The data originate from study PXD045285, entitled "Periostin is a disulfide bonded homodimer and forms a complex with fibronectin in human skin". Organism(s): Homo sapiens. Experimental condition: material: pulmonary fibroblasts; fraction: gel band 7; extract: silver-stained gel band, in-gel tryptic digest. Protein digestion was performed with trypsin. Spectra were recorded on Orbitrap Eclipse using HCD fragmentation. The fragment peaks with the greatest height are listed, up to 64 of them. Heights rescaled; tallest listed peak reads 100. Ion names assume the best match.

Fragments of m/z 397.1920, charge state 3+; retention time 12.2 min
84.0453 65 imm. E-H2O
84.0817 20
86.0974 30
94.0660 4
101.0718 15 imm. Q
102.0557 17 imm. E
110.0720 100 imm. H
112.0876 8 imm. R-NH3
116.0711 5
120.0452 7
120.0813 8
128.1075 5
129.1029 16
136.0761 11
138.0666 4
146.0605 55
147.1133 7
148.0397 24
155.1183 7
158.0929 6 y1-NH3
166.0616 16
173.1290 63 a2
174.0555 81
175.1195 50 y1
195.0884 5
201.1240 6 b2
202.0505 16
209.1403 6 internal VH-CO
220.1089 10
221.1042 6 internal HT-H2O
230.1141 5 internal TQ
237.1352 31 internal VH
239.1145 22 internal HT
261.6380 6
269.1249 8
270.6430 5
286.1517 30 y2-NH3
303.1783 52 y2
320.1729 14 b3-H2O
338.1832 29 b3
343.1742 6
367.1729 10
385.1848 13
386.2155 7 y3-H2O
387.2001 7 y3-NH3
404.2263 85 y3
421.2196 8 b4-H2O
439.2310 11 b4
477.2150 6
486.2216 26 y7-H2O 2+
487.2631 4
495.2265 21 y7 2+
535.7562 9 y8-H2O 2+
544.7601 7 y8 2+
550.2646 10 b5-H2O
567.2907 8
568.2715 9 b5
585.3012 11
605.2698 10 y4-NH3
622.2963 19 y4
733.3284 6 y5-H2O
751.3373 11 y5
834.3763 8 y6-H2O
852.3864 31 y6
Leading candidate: TVHTEW[Dioxidation]TQR (90%)
Mods: dioxidation on W6; Calculated monoisotopic mass: 1188.5523 Da; Precursor mass error: +1.5 ppm; Bond coverage: 8 of 8; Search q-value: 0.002; Measured neutral mass: 1188.554 Da; Stretches of unproven order: none